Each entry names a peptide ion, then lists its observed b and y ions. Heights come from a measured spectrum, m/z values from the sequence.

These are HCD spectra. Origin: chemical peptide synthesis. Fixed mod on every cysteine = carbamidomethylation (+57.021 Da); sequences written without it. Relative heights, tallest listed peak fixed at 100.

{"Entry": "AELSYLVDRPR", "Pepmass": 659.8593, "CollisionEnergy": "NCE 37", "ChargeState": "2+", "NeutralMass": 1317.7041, "masses": [175.119, 201.087, 272.172, 314.171, 321.688, 378.230, 401.203, 428.273, 459.761, 503.277, 543.300, 559.819, 564.266, 624.341, 642.368, 677.350, 755.452, 918.516, 1005.548, 1047.547, 1118.632, 1144.600], "heights": [25, 100, 51, 19, 3, 7, 14, 63, 11, 17, 9, 39, 5, 10, 18, 2, 17, 13, 18, 3, 6, 2], "ann": ["y1", "b2", "y2", "b3", "y5^2", "y6^2", "b4", "y3", "y7^2", "y8^2", "y4", "y9^2", "b5", "y10^2", "y5", "b6", "y6", "y7", "y8", "b9", "y9", "b10"]}

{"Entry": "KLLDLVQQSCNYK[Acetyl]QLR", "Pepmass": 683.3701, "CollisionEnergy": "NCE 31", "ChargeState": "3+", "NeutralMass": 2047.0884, "masses": [175.119, 288.203, 341.729, 355.270, 375.219, 405.758, 416.262, 470.297, 513.303, 583.381, 586.367, 682.450, 749.430, 810.508, 863.473, 938.567, 1023.504, 1025.599, 1110.536, 1238.595, 1299.673, 1462.736], "heights": [48, 33, 8, 8, 20, 7, 58, 25, 8, 67, 100, 91, 65, 53, 97, 20, 82, 8, 86, 26, 7, 7], "ann": ["y1", "y2", "b6^2", "b3", "y5^2", "b7^2", "y3", "b4", "b9^2", "b5", "y4", "b6", "y5", "b7", "y6", "b8", "y7", "b9", "y8", "y9", "b11", "b12"]}

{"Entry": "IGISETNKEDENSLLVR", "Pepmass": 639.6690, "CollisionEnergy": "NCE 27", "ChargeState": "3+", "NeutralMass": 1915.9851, "masses": [171.113, 175.119, 274.187, 284.197, 371.229, 387.271, 500.271, 500.355, 544.267, 587.388, 601.822, 608.788, 658.844, 665.810, 701.430, 709.368, 765.868, 773.889, 817.405, 830.473, 873.947, 902.458, 945.500, 1074.543, 1202.638], "heights": [12, 5, 4, 6, 3, 9, 1, 7, 2, 9, 3, 2, 5, 2, 8, 20, 2, 18, 100, 5, 18, 74, 5, 6, 1], "ann": ["b2", "y1", "y2", "b3", "b4", "y3", "b5", "y4", "b10^2", "y5", "y10^2", "b11^2", "y11^2", "b12^2", "y6", "y12^2", "b14^2", "y13^2", "y14^2", "y7", "y15^2", "y16^2", "y8", "y9", "y10"]}

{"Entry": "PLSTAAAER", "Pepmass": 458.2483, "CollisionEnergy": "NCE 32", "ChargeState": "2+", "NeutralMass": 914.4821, "masses": [175.119, 211.144, 298.176, 375.199, 446.236, 517.273, 618.321, 705.353, 818.437], "heights": [9, 19, 5, 3, 8, 12, 16, 100, 33], "ann": ["y1", "b2", "b3", "y3", "y4", "y5", "y6", "y7", "y8"]}

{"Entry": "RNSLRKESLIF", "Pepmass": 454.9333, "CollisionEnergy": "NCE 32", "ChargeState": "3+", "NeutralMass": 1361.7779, "masses": [166.086, 279.170, 314.188, 378.235, 442.757, 471.267, 486.273, 542.815, 599.357], "heights": [46, 4, 1, 2, 8, 2, 22, 100, 44], "ann": ["y1", "y2", "b5^2", "b6^2", "b7^2", "b4", "b8^2", "b9^2", "b10^2"]}

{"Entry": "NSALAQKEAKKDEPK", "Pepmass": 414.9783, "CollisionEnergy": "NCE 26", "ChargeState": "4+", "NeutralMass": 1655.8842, "masses": [147.113, 202.082, 244.166, 272.492, 273.119, 308.669, 358.205, 372.716, 373.208, 400.891, 408.235, 424.570, 457.241, 462.265, 472.756, 485.944, 488.235, 504.267, 514.954, 536.803, 600.833, 616.330, 636.351, 692.893, 728.412], "heights": [5, 11, 51, 3, 3, 4, 5, 2, 5, 6, 18, 64, 3, 100, 7, 63, 6, 2, 78, 11, 8, 4, 36, 15, 2], "ann": ["y1", "b2", "y2", "y7^3", "b3", "y5^2", "y9^3", "y6^2", "y3", "y10^3", "y7^2", "y11^3", "b5", "y12^3", "y8^2", "y13^3", "y4", "b14^3", "y14^3", "y9^2", "y10^2", "y5", "y11^2", "y12^2", "y13^2"]}

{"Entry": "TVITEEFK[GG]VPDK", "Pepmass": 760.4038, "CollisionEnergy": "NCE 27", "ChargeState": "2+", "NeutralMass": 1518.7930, "masses": [147.113, 201.123, 262.140, 314.207, 359.193, 415.255, 458.261, 553.280, 603.804, 660.346, 673.340, 700.399, 709.880, 820.409, 847.467, 976.510, 1062.547, 1105.552, 1161.615, 1206.600, 1319.684], "heights": [8, 84, 5, 23, 100, 13, 29, 4, 18, 47, 9, 26, 2, 7, 39, 44, 7, 44, 19, 92, 46], "ann": ["y1", "b2", "y2", "b3", "y3", "b4", "y4", "y8^2", "y9^2", "y10^2", "b6", "y5", "y11^2", "b7", "y6", "y7", "b8", "y8", "b9", "y9", "y10"]}

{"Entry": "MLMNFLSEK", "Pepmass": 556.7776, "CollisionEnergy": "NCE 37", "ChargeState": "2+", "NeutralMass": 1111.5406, "masses": [147.113, 245.132, 276.155, 363.187, 376.172, 476.271, 490.215, 623.340, 637.284, 737.383, 868.423, 981.507], "heights": [25, 58, 14, 94, 2, 45, 2, 39, 1, 59, 100, 30], "ann": ["y1", "b2", "y2", "y3", "b3", "y4", "b4", "y5", "b5", "y6", "y7", "y8"]}

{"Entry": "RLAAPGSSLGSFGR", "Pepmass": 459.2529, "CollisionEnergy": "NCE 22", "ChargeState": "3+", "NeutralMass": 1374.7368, "masses": [232.140, 255.163, 283.674, 318.677, 327.190, 362.193, 370.706, 379.209, 412.267, 427.248, 455.759, 466.241, 482.746, 523.262, 566.341, 636.346, 653.373, 723.378, 740.405, 867.432], "heights": [2, 2, 3, 5, 2, 7, 2, 5, 16, 2, 3, 15, 4, 100, 12, 14, 11, 12, 34, 2], "ann": ["y2", "b5^2", "b6^2", "y6^2", "b7^2", "y7^2", "b8^2", "y3", "b4", "b9^2", "b10^2", "y4", "y10^2", "y5", "b6", "y6", "b7", "y7", "b8", "y9"]}

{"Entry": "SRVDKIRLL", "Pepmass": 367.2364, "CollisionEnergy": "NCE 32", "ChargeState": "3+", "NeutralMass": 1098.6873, "masses": [132.102, 229.622, 244.140, 245.186, 321.737, 343.209, 350.211, 379.250, 401.287, 428.262, 458.236, 484.804, 506.835, 514.371, 586.331, 642.466, 699.415, 757.493], "heights": [15, 2, 41, 5, 3, 11, 3, 2, 84, 16, 79, 3, 2, 100, 26, 10, 3, 3], "ann": ["y1", "b4^2", "b2", "y2", "y5^2", "b3", "b6^2", "y6^2", "y3", "b7^2", "b4", "b8^2", "y8^2", "y4", "b5", "y5", "b6", "y6"]}

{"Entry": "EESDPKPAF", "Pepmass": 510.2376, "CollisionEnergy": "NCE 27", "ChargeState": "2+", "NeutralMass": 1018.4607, "masses": [166.086, 237.123, 259.092, 280.166, 334.176, 337.679, 381.195, 461.151, 462.271, 559.324, 674.351, 761.383, 854.389, 890.425], "heights": [38, 6, 14, 12, 40, 2, 3, 2, 6, 100, 8, 29, 4, 2], "ann": ["y1", "y2", "b2", "y5^2", "y3", "y6^2", "y7^2", "b4", "y4", "y5", "y6", "y7", "b8", "y8"]}

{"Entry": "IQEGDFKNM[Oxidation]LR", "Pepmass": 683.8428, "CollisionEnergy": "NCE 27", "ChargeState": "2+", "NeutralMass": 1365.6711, "masses": [175.119, 242.150, 288.203, 371.193, 412.726, 435.238, 498.750, 543.241, 549.281, 563.271, 627.301, 677.376, 690.309, 824.445, 939.472, 996.493, 1125.536], "heights": [14, 88, 5, 19, 6, 6, 18, 13, 24, 57, 72, 16, 6, 36, 12, 55, 100], "ann": ["y1", "b2", "y2", "b3", "y6^2", "y3", "y8^2", "b5", "y4", "y9^2", "y10^2", "y5", "b6", "y6", "y7", "y8", "y9"]}